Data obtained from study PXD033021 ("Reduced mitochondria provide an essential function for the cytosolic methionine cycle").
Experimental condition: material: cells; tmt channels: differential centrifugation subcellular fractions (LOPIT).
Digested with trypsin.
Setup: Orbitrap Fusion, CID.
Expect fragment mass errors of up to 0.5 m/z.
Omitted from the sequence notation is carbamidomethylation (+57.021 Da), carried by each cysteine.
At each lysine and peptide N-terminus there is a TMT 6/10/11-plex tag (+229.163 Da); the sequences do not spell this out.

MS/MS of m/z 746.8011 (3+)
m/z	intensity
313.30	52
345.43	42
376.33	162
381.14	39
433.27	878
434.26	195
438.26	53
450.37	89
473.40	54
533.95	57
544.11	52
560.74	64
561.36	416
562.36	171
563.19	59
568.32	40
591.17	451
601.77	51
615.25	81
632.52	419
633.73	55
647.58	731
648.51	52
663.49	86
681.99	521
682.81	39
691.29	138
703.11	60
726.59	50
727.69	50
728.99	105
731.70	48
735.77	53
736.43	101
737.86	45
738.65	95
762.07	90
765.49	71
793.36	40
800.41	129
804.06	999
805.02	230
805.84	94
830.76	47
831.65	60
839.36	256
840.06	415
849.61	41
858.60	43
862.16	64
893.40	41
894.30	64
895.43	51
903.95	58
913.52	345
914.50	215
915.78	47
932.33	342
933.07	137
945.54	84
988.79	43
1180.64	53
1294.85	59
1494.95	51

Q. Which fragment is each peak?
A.
376.33  y1
433.27  y2
561.36  y3
632.52  y4
858.60  y6
945.54  y7
473.40  y7++
663.49  y11++
800.41  b5
913.52  b6
1180.64  b9
591.17  b9++
647.58  b10++
691.29  b11++
804.06  b13++
839.36  b14++
932.33  b16++
681.99  b11-H2O++
738.65  b12-H2O++
615.25  y10++ or y4-NH3
434.26  y2 M+1
562.36  y3 M+1
914.50  b6 M+1

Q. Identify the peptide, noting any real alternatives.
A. EILSQLPGLISIIAQGK 0.99